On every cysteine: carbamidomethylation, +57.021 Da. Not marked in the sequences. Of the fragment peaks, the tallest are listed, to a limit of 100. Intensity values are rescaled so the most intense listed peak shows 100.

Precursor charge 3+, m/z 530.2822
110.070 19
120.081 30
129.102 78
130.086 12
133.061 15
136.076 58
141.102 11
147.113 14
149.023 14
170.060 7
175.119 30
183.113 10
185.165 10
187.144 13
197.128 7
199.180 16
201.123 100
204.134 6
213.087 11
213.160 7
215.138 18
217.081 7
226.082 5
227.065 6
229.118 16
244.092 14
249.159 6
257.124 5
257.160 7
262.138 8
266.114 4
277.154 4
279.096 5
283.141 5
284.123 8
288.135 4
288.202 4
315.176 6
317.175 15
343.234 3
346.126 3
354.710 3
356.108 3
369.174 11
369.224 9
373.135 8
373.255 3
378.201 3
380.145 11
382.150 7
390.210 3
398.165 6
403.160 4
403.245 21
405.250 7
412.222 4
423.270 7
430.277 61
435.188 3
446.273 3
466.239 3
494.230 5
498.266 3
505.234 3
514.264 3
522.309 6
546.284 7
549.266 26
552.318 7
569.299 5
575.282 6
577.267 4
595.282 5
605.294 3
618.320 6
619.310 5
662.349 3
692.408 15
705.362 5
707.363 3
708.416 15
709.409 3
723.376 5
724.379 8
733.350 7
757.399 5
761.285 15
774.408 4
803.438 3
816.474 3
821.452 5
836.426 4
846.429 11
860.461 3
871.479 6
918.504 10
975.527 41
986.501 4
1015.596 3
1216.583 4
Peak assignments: {"y1": 175.119, "y3": 373.255, "y4": 430.277, "y6": 692.408, "y7": 821.452, "y8": 918.504, "y9": 975.527, "y10++": 552.318, "b2": 244.092, "b3": 373.135, "b11": 1216.583, "y2-NH3": 257.160, "y7-H2O": 803.438, "b2-H2O": 226.082, "b2-NH3": 227.065, "b3-NH3": 356.108, "GPE-H2O internal": 266.114, "GPE internal": 284.123, "KGPE internal": 412.222, "imm. Y": 136.076}
Candidates, best first:
- DQELKGPEYVGVVR (confidence 0.99)
Mods: none; Theoretical neutral mass: 1587.8257 Da; Order not shown by the fragments: D1-Q2, Y9-V10
Another precursor seems to contribute: LDFTEDYPNKPPR, 3+, precursor 531.26. Ions: b2 229.118, y3 369.224, y6 708.416, y7 871.479, y8 986.501

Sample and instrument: Source species: Schistosoma mansoni. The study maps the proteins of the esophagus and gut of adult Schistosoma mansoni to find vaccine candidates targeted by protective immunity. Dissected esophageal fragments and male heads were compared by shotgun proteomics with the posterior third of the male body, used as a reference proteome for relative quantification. Sample details: material: male posterior third (back end); time: adult, 45 days after mouse infection; sex: male. For digestion, trypsin was used.